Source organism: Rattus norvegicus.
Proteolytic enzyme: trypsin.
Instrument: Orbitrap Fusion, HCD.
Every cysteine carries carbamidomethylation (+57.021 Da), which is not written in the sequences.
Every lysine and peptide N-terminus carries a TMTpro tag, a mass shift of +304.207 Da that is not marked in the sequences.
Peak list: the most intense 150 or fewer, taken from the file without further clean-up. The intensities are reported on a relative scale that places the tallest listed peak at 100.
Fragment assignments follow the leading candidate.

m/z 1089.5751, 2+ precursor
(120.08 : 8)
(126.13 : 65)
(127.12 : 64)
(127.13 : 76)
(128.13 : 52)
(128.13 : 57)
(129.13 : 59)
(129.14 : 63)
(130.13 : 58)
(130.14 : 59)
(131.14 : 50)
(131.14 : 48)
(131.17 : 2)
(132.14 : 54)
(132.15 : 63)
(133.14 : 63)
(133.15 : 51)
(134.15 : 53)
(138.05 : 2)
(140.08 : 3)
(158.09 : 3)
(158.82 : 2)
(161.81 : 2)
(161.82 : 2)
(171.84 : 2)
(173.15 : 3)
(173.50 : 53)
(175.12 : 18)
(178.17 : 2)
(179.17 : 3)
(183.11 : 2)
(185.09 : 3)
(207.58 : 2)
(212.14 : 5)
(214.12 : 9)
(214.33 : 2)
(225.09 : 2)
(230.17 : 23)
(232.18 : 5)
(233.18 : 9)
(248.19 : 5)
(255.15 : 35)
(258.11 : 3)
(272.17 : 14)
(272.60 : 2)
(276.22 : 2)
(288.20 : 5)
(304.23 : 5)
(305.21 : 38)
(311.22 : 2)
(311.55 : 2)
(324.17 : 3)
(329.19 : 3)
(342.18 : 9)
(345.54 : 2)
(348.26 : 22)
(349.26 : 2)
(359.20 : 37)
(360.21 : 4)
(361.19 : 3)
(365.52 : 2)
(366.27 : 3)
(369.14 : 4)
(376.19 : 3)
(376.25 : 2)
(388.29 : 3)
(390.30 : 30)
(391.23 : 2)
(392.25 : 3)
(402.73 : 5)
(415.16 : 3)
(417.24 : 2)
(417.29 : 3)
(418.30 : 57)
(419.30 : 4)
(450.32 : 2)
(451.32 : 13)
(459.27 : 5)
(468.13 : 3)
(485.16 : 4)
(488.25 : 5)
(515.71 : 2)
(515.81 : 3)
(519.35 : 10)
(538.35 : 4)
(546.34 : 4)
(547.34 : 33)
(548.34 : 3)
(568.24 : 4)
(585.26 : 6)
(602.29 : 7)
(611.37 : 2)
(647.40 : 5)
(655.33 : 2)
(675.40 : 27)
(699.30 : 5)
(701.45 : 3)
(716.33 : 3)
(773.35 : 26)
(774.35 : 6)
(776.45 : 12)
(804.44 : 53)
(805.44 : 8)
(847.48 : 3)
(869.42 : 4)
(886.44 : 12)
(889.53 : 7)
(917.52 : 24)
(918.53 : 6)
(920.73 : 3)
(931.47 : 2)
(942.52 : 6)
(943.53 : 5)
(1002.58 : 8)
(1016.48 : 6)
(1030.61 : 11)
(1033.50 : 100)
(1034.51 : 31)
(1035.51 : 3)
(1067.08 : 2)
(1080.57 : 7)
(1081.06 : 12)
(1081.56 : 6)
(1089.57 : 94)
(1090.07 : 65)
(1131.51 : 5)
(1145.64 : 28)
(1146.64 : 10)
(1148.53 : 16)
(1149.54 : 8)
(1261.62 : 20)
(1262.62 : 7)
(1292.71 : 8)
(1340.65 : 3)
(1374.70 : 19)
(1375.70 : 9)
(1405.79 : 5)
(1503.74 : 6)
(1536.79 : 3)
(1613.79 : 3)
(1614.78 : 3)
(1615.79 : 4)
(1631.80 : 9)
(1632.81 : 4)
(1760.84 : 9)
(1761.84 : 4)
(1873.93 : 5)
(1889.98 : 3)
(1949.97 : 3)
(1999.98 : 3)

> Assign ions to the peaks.
y1 +R (175.12), y2 +P (272.17), y3 +S (359.20), y4 +E (488.25), y5 +N (602.29), y6 +N (716.33), y7 +G (773.35), y8 +I (886.44), y9 +F (1033.50), y10 +D (1148.53), y11 +L (1261.62), y12 +I (1374.70), y13 +E (1503.74), y14 +Q (1631.80), y15 +E (1760.84), b1 +L (418.30), b2 +E (547.34), b3 +Q (675.40), b4 +E (804.44), b5 +I (917.52), b6 +L (1030.61), b7 +D (1145.64), b8 +F (1292.71), b9 +I (1405.79), y1-NH3 (158.09), y2-NH3 (255.15), y3-NH3 (342.18), y5-NH3 (585.26), y6-NH3 (699.30), y8-NH3 (869.42), y9-NH3 (1016.48), y10-NH3 (1131.51), y14-H2O (1613.79), a1 (390.30), a2 (519.35), a3 (647.40), a4 (776.45), a5 (889.53), prec-H2O++ (1080.57), prec-NH3++ (1081.06), prec++ (1089.57), int. SP (185.09), int. EQ (258.11), int. LDF (376.19), int. GNNE (415.16), F immonium (120.08), tag ion (305.21), reporter ion (126.13), reporter ion (127.12), reporter ion (127.13), reporter ion (128.13), reporter ion (128.13), reporter ion (129.13), reporter ion (129.14), reporter ion (130.13), reporter ion (130.14), reporter ion (131.14), reporter ion (131.14), reporter ion (132.14), reporter ion (132.15), reporter ion (133.14), reporter ion (133.15), reporter ion (134.15), y3 isotope (360.21), b1 isotope (419.30), b2 isotope (548.34), y7 isotope (774.35), b4 isotope (805.44), b5 isotope (918.53), y9 isotope (1034.51), y9 2nd isotope (1035.51), prec-NH3++ isotope (1081.56), prec++ isotope (1090.07), b7 isotope (1146.64), y10 isotope (1149.54), y11 isotope (1262.62), y12 isotope (1375.70), y14-H2O isotope (1614.78), y14-H2O 2nd isotope (1615.79), y14 isotope (1632.81), y15 isotope (1761.84)

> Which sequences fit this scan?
{"LEQEILDFIGNNESPR": "99%"}

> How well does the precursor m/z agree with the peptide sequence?
Calculation gives m/z 1089.5717, hence an error of +3.1 ppm.